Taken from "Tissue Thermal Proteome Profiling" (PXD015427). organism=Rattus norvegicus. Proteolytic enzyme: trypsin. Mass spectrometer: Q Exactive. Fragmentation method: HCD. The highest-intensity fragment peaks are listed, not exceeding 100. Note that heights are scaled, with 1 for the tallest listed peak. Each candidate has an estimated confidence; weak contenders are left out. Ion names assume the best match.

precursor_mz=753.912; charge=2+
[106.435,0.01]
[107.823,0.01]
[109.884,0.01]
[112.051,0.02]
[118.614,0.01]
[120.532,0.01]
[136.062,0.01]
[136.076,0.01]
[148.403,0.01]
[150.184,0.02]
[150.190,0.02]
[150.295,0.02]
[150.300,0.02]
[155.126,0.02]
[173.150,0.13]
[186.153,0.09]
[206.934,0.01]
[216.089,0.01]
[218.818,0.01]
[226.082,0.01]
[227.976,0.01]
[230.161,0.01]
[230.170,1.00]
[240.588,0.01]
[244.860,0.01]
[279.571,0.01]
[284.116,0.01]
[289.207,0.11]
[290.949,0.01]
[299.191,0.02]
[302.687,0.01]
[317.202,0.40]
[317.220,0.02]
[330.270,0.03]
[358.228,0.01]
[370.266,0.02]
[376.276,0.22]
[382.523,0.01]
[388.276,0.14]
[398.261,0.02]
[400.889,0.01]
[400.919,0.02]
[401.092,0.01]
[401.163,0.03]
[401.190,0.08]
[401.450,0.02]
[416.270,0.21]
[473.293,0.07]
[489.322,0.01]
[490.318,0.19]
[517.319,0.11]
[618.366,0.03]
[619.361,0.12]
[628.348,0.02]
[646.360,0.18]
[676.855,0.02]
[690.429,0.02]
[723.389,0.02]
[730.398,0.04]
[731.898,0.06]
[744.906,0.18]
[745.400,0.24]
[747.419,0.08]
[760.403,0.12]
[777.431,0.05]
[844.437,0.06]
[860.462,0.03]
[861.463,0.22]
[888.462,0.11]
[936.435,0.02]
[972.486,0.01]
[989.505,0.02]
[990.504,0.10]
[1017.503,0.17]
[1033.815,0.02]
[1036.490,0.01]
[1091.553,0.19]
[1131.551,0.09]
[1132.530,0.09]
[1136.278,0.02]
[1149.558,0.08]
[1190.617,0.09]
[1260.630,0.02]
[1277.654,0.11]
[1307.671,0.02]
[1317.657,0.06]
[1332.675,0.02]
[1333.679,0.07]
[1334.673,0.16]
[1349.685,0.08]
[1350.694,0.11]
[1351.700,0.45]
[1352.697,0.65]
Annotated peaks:
376.28	y1 +K[+229.1629]
490.32	y2 +N
619.36	y3 +E
747.42	y4 +Q
861.46	y5 +N
990.50	y6 +E
1091.55	y7 +T
1190.62	y8 +V
317.20	b1 +[+229.1629]-S
416.27	b2 +V
517.32	b3 +T
646.36	b4 +E
760.40	b5 +N
888.46	b6 +Q
1017.50	b7 +E
1131.55	b8 +N
473.29	y2-NH3
730.40	y4-NH3
844.44	y5-NH3
972.49	y6-H2O
398.26	b2-H2O
628.35	b4-H2O
289.21	a1
388.28	a2
489.32	a3
618.37	a4
860.46	a6
989.51	a7
744.91	prec-H2O^2
745.40	prec-NH3^2
230.17	cleaved tag
Potential peptides:
- [+229.1629]-SVTENQENK[+229.1629]: confident, 99%
Modified residues: a TMT 6/10/11-plex tag on the N-terminus and a TMT 6/10/11-plex tag on K9; Molecular formula: C57[13C]8H109N15[15N]2O23; Calculated mass: 1505.8091 Da; Bond coverage: 8 of 8; Protein match: Mediator of RNA polymerase II transcription subunit 17 (Med17, D4ABU0); Organism: Rattus norvegicus; Neutral mass: 1505.809 Da; Order not fixed by the main ion series: none